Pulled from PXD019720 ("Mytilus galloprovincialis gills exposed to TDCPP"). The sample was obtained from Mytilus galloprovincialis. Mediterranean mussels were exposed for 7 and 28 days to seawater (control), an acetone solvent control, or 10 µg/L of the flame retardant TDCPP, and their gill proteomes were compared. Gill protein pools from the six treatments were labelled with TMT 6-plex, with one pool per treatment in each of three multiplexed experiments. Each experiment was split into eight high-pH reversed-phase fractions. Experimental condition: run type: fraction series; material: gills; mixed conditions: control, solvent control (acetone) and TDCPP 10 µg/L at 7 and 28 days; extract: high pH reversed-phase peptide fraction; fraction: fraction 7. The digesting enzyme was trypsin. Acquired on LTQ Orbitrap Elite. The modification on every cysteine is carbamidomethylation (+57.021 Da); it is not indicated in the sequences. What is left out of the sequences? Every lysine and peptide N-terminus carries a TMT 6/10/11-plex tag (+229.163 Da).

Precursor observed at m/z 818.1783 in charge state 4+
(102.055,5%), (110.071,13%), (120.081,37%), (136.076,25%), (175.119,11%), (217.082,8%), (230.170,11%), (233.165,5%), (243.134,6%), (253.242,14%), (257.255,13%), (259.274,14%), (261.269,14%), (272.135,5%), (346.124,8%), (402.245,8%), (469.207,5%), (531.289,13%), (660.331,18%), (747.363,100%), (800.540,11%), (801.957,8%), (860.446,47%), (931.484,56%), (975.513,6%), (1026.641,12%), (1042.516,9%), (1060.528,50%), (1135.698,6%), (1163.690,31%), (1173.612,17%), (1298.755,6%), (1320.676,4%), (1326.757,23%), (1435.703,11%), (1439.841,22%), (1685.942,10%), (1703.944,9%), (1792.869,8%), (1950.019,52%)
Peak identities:
ion	m/z
y1 +R	175.119
y3 +LN	402.245
y4 +E	531.289
y5 +E	660.331
y6 +S	747.363
y7 +I	860.446
y8 +A	931.484
y9 +E	1060.528
y10 +L	1173.612
y11 +F	1320.676
y12 +D	1435.703
b3 +NVK	800.540
b5 +PE	1026.641
b6 +H	1163.690
b7 +Y	1326.757
b8 +L	1439.841
b9++ +Y	801.957
b10 +T	1703.944
b12 +MD	1950.019
b12++	975.513
y2-NH3	272.135
y9-H2O	1042.516
b10-H2O	1685.942
a6	1135.698
a7	1298.755
internal SE	217.082
internal LE	243.134
internal SEE	346.124
Imm-E	102.055
Imm-H	110.071
Imm-F	120.081
Imm-Y	136.076
whole tag	230.170
Possible peptides:
#1 NVKPEHYLYTMDFLEAISEELNR, 99%
Mods: only the fixed ones
Elemental formula: C142[13C]8H231N33[15N]2O44S
Mass error: -0.1 ppm
Bonds covered: 18 of 22
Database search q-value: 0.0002
Measured neutral mass: 3268.684 Da